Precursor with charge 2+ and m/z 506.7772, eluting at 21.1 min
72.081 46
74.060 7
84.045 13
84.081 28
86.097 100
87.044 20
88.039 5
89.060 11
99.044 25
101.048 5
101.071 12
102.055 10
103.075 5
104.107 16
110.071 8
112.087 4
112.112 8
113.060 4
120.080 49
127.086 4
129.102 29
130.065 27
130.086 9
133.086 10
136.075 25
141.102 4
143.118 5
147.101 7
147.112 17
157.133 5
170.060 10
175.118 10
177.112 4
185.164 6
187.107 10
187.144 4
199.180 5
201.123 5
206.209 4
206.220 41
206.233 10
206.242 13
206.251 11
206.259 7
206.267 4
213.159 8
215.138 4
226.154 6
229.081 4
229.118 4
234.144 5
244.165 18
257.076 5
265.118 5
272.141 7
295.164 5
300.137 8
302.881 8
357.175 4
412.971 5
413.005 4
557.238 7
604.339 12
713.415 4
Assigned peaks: 72.08 -> Imm-V | 84.05 -> Imm-E-H2O | 84.08 -> Imm-K-NH3 | 86.10 -> Imm-L/I | 101.07 -> Imm-Q | 102.06 -> Imm-E | 112.11 -> a1 | 129.10 -> y1-H2O | 130.09 -> y1-NH3 | 147.11 -> y1 | 226.15 -> y2-H2O | 244.17 -> y2 | 272.14 -> a2 | 300.14 -> b2 | 357.18 -> internal-QEV | 557.24 -> b4 | 713.42 -> y6
Putative peptide: (+26)-IC(cam)QEVLPK
Assignment confidence: low
Precursor neutral mass: 1011.540 Da

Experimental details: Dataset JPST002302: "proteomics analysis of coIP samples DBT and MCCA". The sample material stems from Mus musculus. Conditions of this sample: genotype: wild type; treatment: anti-MCCA antibody pull-down. Cleavage enzyme: trypsin. Instrument = Q Exactive; fragmentation = HCD.